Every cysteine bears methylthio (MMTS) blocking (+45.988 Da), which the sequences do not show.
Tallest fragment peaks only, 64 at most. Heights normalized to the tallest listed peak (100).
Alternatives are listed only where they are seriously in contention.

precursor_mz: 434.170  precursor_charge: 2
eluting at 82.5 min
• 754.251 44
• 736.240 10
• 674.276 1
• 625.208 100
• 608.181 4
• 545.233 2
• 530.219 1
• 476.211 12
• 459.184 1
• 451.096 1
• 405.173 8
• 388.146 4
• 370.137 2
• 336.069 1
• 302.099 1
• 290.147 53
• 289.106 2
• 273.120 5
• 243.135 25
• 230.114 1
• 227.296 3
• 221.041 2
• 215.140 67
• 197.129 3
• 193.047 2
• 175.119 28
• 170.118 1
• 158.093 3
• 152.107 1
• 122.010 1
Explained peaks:
625.208: y5
215.140: a2
290.147: y2
175.119: y1
243.135: b2
273.120: y2-NH3
608.181: y5-NH3
158.093: y1-NH3
336.069: EGC internal
451.096: EGCD internal
Sequence: ELEGCDR 0.35 or LEEGCDR 0.35 or other 0.30
The order of two neighbouring residues is in doubt.

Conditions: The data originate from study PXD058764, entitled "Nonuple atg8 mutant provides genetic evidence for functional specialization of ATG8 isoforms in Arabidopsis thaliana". Taxonomy: Arabidopsis thaliana. Recorded for this sample: strain: Col-0; material: seedlings, 7-day-old; extract: streptavidin pull-down of biotinylated proteins, on-bead trypsin digest. The proteins had been digested by trypsin. Spectra from Orbitrap Exploris 480, fragmentation method HCD.